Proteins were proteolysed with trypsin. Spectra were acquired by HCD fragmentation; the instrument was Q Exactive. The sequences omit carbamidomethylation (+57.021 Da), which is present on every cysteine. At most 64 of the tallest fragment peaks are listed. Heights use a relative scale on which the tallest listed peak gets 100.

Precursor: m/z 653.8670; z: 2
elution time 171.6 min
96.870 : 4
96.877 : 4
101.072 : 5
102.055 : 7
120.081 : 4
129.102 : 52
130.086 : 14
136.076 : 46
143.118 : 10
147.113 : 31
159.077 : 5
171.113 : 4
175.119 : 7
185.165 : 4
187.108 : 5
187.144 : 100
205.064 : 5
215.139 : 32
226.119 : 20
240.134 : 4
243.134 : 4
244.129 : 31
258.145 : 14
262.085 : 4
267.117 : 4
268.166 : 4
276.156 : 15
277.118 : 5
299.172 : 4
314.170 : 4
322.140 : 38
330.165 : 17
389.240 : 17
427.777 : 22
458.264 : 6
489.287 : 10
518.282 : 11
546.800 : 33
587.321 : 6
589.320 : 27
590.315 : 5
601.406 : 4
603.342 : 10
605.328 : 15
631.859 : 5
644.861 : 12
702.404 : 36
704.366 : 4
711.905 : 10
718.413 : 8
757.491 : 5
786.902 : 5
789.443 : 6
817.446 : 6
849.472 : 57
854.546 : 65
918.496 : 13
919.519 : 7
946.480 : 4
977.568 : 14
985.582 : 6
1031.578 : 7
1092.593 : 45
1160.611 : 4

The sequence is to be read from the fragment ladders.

A neutral mass of 1305.719 Da follows from the precursor at m/z 653.8670 with charge 2+.

The y ladder begins at 19.018 (water plus a proton) and is read from the C-terminus:
y1 147.113: +128.095 = K
y2 276.156: +129.043 = E
y3 389.240: +113.084 = L/I
y4 518.282: +129.042 = E
y5 589.320: +71.038 = A
y6 702.404: +113.084 = L/I
y7 849.472: +147.068 = F
y8 977.568: +128.096 = K
y9 1092.593: +115.025 = D
Subtract the last y ion from the whole peptide (MH+): 214.13 = a gap, perhaps L/I + T

From a start of one proton (1.007), the b ions read from the N-terminal end:
b2 215.139: +214.132 = a gap, perhaps L/I + T
b3 330.165: +115.026 = D
b4 458.264: +128.099 = K
b5 605.328: +147.064 = F
b6 718.413: +113.085 = L/I
b7 789.443: +71.030 = A
b8 918.496: +129.053 = E
b9 1031.578: +113.082 = L/I
b10 1160.611: +129.033 = E
Gap between the last b ion and the whole peptide (MH+, less water): 128.11 = K

The steps fix [gap 214.132]DKFLAELEK, where a mass stands for residues that they leave open. L = Leu or Ile.

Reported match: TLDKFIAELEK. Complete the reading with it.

Gap 214.132 -> TL (214.132)
Its calculated mass is 1305.718 Da, and the precursor gives 1305.719.

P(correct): 99%
Peak assignments: [(102.055, "immonium E"), (120.081, "immonium F"), (129.102, "y1-H2O"), (130.086, "y1-NH3"), (147.113, "y1"), (187.144, "a2"), (215.139, "b2"), (243.134, "int EL"), (244.129, "int DK"), (258.145, "y2-H2O"), (276.156, "y2"), (314.170, "int IAE"), (330.165, "b3"), (389.240, "y3"), (458.264, "b4"), (489.287, "y8++"), (518.282, "y4"), (546.800, "y9++"), (587.321, "b5-H2O"), (589.320, "y5"), (603.342, "y10++"), (605.328, "b5"), (644.861, "precursor-H2O++"), (702.404, "y6"), (718.413, "b6"), (789.443, "b7"), (849.472, "y7"), (918.496, "b8"), (977.568, "y8"), (1031.578, "b9"), (1092.593, "y9"), (1160.611, "b10")]